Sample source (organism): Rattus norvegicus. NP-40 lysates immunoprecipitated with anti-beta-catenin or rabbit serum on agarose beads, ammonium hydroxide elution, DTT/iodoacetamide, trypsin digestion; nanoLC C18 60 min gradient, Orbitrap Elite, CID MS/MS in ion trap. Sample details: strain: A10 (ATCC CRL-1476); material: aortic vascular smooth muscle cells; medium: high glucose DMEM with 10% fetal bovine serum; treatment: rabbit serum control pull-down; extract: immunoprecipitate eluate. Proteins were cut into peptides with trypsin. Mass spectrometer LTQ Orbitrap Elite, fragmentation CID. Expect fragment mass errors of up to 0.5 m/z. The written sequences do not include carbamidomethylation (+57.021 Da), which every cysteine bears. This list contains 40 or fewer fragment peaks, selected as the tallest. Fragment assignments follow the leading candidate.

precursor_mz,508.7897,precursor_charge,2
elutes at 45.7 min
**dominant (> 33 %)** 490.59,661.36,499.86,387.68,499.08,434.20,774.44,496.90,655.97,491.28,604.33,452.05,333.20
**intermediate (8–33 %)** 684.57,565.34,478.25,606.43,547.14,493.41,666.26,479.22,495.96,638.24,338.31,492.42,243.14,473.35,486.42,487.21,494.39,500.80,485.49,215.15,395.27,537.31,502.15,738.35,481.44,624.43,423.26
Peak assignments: 333.20 y3 +GTR; 434.20 y4 +T; 604.33 y6 +GL; 661.36 y7 +G; 774.44 y8 +L; 387.68 y8²⁺; 243.14 b2 +EI; 395.27 b4-H2O; 565.34 b6-H2O; 215.15 a2; 499.86 precursor-H2O²⁺
Possible peptides:
- EILGGLTGTR - 0.99
Molecular formula: C43H77N13O15
Calculated mass: 1015.5662 Da
Mass error: -1.3 ppm
Bonds covered: 5 of 9
Organism: Rattus norvegicus
Residues the ladder does not order: E1-I2, G5-L6, G8-R10